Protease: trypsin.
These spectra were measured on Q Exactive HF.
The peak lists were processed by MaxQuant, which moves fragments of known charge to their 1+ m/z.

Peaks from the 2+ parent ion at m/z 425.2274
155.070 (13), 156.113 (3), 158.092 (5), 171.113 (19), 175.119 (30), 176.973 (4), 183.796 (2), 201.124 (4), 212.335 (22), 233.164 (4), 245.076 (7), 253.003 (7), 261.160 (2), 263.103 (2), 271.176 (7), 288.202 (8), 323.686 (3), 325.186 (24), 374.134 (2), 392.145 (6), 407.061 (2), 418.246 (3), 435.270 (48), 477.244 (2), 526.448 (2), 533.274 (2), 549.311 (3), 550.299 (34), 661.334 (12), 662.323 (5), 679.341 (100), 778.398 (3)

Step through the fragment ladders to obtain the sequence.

The precursor ion (m/z 425.2274, charge 2+) has a neutral mass of 848.440 Da.

Here is the y series, read from the C-terminus and starting from water plus a proton (19.018):
y1 175.119: +156.101 = R
y2 288.202: +113.083 = L/I
y3 435.270: +147.068 = F
y4 550.299: +115.029 = D
y5 679.341: +129.042 = E
y6 778.398: +99.057 = V
The last y ion falls 71.05 short of MH+, which corresponds to A

The matched peptide reads AVEDFLR and has a calculated mass of 848.439 Da. These steps cannot tell L from I.

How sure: secure
Matched peaks: {"y1-NH3": 158.09, "b2": 171.11, "y1": 175.12, "int(FL-CO)": 233.16, "int(ED)": 245.08, "int(FL)": 261.16, "int(DF)": 263.10, "y2-NH3": 271.18, "y2": 288.20, "int(EDF-H2O)": 374.13, "int(EDF)": 392.15, "y3-NH3": 418.25, "y3": 435.27, "y4-NH3": 533.27, "y4": 550.30, "y5-H2O": 661.33, "y5-NH3": 662.32, "y5": 679.34, "y6": 778.40}